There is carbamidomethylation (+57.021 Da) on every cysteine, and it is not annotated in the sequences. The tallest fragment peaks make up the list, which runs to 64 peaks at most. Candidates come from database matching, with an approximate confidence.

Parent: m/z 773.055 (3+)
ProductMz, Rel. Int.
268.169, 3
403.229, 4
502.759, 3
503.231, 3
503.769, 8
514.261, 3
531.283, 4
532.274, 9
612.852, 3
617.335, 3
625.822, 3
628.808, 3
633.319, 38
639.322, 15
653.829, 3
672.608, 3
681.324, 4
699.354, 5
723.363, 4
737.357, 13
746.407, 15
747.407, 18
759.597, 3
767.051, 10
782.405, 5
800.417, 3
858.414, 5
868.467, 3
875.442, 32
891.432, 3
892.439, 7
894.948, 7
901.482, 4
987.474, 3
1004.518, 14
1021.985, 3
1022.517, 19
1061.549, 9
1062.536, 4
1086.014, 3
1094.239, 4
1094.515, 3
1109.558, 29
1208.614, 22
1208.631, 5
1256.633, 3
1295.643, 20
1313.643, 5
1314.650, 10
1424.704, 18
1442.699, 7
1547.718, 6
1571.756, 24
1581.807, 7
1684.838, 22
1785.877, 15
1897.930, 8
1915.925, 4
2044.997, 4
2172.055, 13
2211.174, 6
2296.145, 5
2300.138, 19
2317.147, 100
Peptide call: AAHK[Lactyl]QEPGLGFSFELTEQQK
Est. probability: 0.90
Modified residues: lactylation on K4 | Chemical formula: C103H157N27O34 | Order not shown by the fragments: A1-E6, P7-G8
Labelled peaks: 403.229 y3, 532.274 y4, 633.319 y5, 746.407 y6, 875.442 y7, 1022.517 y8, 1109.558 y9, 1256.633 y10, 628.808 y10(2+), 1313.643 y11, 737.357 b6, 891.432 b8, 1004.518 b9, 502.759 b9(2+), 1061.549 b10, 531.283 b10(2+), 1208.614 b11, 1295.643 b12, 1442.699 b13, 1571.756 b14, 1684.838 b15, 1785.877 b16, 1021.985 b18(2+), 1086.014 b19(2+), 514.261 y4-H2O, 858.414 y7-NH3, 987.474 b9-NH3, 639.322 b12-H2O(2+), 1424.704 b13-H2O, 1897.930 b17-NH3, 767.051 precursor-H2O(3+), 2317.147 precursor

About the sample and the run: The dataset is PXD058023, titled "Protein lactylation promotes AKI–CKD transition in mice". The analysed material came from Mus musculus. The sample: material: kidney. Enzymatic digestion was performed using trypsin. Instrument used: timsTOF Pro. The software merged each recognised isotope cluster into one peak at charge 1.